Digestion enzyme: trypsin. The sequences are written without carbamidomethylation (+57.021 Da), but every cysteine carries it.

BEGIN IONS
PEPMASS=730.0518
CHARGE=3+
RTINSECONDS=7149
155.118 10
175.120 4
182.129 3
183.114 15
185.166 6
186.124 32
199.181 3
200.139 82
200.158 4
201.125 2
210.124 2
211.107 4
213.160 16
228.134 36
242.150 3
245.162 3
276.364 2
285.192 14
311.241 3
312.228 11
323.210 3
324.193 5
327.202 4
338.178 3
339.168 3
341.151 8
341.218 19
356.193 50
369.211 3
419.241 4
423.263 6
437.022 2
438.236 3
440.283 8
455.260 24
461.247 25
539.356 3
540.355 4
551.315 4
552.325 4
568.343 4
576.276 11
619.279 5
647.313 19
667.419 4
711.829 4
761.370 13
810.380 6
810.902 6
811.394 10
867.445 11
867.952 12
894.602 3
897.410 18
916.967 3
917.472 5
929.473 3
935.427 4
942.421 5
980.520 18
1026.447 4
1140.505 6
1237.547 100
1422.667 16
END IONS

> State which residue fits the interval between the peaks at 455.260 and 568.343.
The interval measures 113.083 and matches leucine or isoleucine (L/I), residue mass 113.084.

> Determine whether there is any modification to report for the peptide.
No modification to report.

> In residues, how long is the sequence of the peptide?
20 residues in total.

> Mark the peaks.
175.120 [y1+ +R] | 461.247 [y4+ +TNA] | 576.276 [y5+ +D] | 647.313 [y6+ +A] | 810.380 [y7+ +Y] | 897.410 [y8+ +S] | 1026.447 [y9+ +E] | 1140.505 [y10+ +N] | 1237.547 [y11+ +P] | 619.279 [y11++] | 1422.667 [y13+ +GK] | 711.829 [y13++] | 761.370 [y14++ +V] | 810.902 [y15++ +V] | 867.445 [y16++ +L] | 916.967 [y17++ +V] | 228.134 [b2+ +NI] | 356.193 [b3+ +Q] | 455.260 [b4+ +V] | 568.343 [b5+ +L] | 667.419 [b6+ +V] | 210.124 [b2-H2O+] | 211.107 [b2-NH3+] | 338.178 [b3-H2O+] | 339.168 [b3-NH3+] | 438.236 [b4-NH3+] | 551.315 [b5-NH3+] | 200.139 [a2+] | 540.355 [a5+] | 185.166 [internal VL-CO] | 186.124 [internal GK] | 213.160 [internal VL] | 242.150 [internal IQ] | 285.192 [internal VGK] | 312.228 [internal VLV] | 341.218 [internal IQV] | 867.952 [y16++ isotope] | 917.472 [y17++ isotope]

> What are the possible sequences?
{"NIQVLVVGKPNESYADTNAR": "very strong"}

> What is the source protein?
Putative pre-16S rRNA nuclease (ruvX, A0AAE7TSC0, Helicobacter pylori), residues 48 to 67 (shared; other genes: 4).

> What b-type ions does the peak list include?
b2, b3, b4, b5 and b6.

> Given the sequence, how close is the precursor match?
That is an error of +2.4 ppm, since the calculated m/z is 730.0501.